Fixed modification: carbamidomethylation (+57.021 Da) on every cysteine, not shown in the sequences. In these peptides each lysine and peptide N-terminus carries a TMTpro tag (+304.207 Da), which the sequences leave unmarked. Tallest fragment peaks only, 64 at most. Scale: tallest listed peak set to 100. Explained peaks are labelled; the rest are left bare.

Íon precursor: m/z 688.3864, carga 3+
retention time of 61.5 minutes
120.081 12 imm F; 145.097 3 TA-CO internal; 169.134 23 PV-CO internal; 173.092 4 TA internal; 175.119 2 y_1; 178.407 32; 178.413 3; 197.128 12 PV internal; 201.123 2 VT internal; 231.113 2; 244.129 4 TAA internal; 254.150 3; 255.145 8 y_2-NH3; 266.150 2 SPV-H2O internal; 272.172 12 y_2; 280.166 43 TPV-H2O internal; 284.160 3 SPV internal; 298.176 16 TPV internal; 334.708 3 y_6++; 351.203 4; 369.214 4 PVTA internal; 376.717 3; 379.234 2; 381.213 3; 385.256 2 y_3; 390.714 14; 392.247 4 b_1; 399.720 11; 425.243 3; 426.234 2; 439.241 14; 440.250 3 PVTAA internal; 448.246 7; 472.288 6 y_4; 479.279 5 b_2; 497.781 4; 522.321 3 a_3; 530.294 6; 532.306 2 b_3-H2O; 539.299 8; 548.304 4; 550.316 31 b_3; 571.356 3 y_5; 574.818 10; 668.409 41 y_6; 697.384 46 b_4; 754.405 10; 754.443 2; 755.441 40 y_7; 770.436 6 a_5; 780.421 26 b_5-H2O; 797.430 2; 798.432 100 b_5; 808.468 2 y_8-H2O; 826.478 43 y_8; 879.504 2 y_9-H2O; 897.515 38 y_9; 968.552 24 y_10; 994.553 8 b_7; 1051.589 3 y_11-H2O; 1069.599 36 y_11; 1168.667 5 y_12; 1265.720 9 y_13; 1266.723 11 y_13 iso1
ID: SSAFTPVTAAASPVSLPR [high]
Modified residues: only the fixed ones
Elemental formula: C86[13C]7H152N22[15N]2O28
Mass error: -0.5 ppm
Share of listed intensity explained: 81%
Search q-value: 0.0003
Protein: DDB1- and CUL4-associated factor 1 (DCAF1, Q9Y4B6)
Location: 884-901
Taxon: Homo sapiens
Peptide ends: one end was not made by the enzyme
Residues the ladder does not order: none

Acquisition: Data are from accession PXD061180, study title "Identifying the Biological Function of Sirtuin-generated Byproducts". The biological material was derived from Homo sapiens. The sample: strain: HCT116; material: cell lysate; extract: soluble fraction after 48-58 °C heat gradient; multiplexed treatments: water control, O-acetyl-ADP-ribose, ADP-ribose, nicotinamide, NAD, AMP (1 mM each). The sample was digested using trypsin. These are HCD spectra acquired on Orbitrap Fusion Lumos.